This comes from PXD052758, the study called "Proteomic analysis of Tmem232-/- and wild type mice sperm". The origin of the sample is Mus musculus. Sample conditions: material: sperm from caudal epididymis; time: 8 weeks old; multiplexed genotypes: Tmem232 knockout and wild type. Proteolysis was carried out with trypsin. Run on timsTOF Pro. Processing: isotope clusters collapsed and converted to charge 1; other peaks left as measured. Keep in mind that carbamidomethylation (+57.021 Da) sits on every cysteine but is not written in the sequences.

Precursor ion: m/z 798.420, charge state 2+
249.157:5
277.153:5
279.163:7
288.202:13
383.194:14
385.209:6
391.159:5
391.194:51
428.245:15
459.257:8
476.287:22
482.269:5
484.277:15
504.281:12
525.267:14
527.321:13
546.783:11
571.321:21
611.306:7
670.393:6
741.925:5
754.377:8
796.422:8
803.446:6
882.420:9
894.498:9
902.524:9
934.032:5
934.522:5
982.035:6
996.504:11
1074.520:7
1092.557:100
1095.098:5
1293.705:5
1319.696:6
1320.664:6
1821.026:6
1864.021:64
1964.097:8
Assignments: 525.267 = y_4, 882.420 = y_7, 1092.557 = y_9, 546.783 = y_9++, 1319.696 = y_11, 277.153 = b_2, 391.194 = b_3, 504.281 = b_4, 249.157 = a_2, 476.287 = a_4
Shortlist:
  IYNIPLEDLTNYK [90%]
Mods: none
Monoisotopic mass: 1594.8243 Da
Matched intensity: 43%
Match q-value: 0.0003
Taxon: Mus musculus
Precursor neutral mass: 1594.825 Da
Order not fixed by the main ion series: I1-Y2, P5-L6, E7-L9, T10-K13